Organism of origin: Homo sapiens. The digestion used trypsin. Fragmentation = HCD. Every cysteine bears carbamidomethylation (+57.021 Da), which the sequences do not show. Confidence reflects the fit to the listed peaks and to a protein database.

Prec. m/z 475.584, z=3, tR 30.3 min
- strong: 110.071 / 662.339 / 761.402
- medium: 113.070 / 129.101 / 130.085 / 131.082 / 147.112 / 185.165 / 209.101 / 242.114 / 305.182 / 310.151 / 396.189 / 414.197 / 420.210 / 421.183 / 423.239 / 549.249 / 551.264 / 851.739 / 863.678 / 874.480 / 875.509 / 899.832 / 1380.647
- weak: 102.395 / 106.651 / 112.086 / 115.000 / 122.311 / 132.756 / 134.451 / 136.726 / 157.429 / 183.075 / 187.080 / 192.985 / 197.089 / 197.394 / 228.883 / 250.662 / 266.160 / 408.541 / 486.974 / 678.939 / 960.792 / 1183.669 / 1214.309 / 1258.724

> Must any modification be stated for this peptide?
Affirmative: acetylation on the N-terminus.

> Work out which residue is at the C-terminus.
K = lysine.

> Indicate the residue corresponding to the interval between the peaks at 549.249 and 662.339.
The gap equals 113.090 and corresponds to leucine or isoleucine (L/I), which has a residue mass of 113.084.

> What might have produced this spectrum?
[Acetyl]-AQTAHIVLEDGTK
Estimated confidence: 0.99
Other possibilities: none

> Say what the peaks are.
ion	m/z
immonium H	110.071
y1-18	129.101
y1-17	130.085
y1	147.112
internal AH	209.101
b2	242.114
y3	305.182
internal TAH	310.151
b4-18	396.189
b4	414.197
y4	420.210
y5	549.249
b5	551.264
y6	662.339
y7	761.402
y8	874.480

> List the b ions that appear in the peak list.
b2, b4 and b5.

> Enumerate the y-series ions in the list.
y1, y3, y4, y5, y6, y7 and y8.